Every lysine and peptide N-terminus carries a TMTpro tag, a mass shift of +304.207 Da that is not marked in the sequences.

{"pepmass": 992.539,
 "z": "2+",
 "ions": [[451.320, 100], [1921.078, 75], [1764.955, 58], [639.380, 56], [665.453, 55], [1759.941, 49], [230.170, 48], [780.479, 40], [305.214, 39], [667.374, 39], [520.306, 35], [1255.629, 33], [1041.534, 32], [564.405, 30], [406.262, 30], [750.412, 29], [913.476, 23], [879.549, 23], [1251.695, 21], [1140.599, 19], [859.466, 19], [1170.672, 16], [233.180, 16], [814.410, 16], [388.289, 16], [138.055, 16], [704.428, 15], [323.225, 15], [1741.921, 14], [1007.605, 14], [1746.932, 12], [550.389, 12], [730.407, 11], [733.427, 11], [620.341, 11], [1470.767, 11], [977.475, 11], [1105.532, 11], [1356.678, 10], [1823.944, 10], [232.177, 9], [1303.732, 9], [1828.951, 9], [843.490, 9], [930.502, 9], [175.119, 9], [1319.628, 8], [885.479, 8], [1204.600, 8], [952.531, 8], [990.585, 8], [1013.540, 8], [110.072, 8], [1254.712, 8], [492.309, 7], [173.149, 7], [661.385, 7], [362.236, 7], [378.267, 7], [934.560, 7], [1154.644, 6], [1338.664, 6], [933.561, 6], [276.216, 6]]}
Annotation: 451.320 -> y1 | 564.405 -> y2 | 665.453 -> y3 | 780.479 -> y4 | 879.549 -> y5 | 1007.605 -> y6 | 1170.672 -> y7 | 406.262 -> b1 | 520.306 -> b2 | 667.374 -> b3 | 814.410 -> b4 | 977.475 -> b5 | 1105.532 -> b6 | 1204.600 -> b7 | 1319.628 -> b8 | 990.585 -> y6-17 | 750.412 -> b4-64 | 913.476 -> b5-64 | 1041.534 -> b6-64 | 1140.599 -> b7-64 | 1255.629 -> b8-64 | 1356.678 -> b9-64 | 378.267 -> a1 | 492.309 -> a2 | 639.380 -> a3 | 305.214 -> whole tag
Best hit: TNFM[+15.9949]YQVDTLK [almost certain]
Calculated mass: 1983.0632 Da; Backbone bonds with an ion: 10 of 10; Source protein: Leucine-rich repeat flightless-interacting protein 1 (LRRFIP1, Q32MZ4); Protein's organism: Homo sapiens; Stretches of unproven order: none

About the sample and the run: Species sampled: Homo sapiens. Cleavage enzyme: trypsin. Instrument for these spectra: Q Exactive HF-X. The software merged each recognised isotope cluster into one peak at charge 1.